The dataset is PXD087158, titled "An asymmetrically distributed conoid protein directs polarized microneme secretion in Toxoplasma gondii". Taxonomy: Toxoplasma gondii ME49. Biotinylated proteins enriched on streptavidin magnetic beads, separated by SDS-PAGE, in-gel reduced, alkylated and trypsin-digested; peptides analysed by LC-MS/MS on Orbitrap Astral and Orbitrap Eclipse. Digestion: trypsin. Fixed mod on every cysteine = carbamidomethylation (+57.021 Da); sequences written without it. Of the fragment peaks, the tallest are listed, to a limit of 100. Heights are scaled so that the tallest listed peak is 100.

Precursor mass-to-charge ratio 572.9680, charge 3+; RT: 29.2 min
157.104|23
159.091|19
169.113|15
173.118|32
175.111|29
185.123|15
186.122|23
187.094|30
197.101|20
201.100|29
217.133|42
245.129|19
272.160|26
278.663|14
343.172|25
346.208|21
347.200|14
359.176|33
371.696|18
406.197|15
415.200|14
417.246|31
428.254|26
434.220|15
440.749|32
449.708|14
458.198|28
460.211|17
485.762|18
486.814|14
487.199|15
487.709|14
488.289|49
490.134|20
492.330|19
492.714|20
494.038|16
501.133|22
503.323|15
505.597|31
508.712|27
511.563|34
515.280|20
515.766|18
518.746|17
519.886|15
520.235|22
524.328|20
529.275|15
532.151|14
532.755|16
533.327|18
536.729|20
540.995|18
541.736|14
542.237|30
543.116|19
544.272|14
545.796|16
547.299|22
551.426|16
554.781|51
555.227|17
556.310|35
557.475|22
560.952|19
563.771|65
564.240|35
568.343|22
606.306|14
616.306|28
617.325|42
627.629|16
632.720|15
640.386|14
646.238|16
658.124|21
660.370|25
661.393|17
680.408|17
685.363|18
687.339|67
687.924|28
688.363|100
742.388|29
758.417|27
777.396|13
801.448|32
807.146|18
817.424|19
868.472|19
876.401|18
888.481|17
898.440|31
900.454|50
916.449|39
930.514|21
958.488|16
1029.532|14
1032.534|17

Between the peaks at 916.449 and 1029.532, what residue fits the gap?
That is a gap of 113.083, so it matches leucine or isoleucine (L/I) (residue mass 113.084).

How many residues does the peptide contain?
18 residues in total.

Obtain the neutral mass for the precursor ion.
Take the m/z, subtract 1.00728, multiply what remains by 3, and you get 1715.882 Da.

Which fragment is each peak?
mz,ion
346.208,y4
417.246,y5 +A
617.325,y7 +EA
688.363,y8 +A
801.448,y9 +L
888.481,y10 +S
1032.534,y12 +GS
278.663,b5++
685.363,b6 +E
742.388,b7 +G
371.696,b7++
916.449,b9 +SS
1029.532,b10 +L
272.160,y3-NH3
958.488,y11-NH3
898.440,b9-H2O
606.306,b12-H2O++

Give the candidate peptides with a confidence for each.
RASLQEGSSLAEAAGAAK
Conf.: almost certain
Other contenders: -

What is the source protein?
Ubiquitin specific protease 39 isoform 2, putative (TGME49_294360, A0A125YRG5), residues 33 to 50.